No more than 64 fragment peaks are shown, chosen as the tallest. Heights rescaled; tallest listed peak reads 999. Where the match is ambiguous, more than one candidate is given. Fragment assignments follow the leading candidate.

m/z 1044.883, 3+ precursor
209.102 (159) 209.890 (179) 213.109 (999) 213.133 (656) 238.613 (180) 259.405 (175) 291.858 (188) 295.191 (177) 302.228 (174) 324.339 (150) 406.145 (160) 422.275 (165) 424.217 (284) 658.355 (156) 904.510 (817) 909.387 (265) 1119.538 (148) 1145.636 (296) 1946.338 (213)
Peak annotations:
904.510  y(8)
1145.636  y(11)
909.387  b(7)
406.145  b(3)-H2O
1119.538  b(9)
Match: EFM[Oxidation]GELWPLLLSAQENIAGIPSAFLELK
How sure: low, 60%
Next best: other, low, 40%
Precursor neutral mass: 3131.627 Da

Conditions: The analysed material came from Homo sapiens. Recorded for this sample: material: cells; extract: streptavidin pull-down of biotinylated proteins. The protein sample was treated with trypsin for digestion. Note that the instrument was Q Exactive HF. Where isotope peaks gave a fragment's charge, it was converted to its singly charged m/z.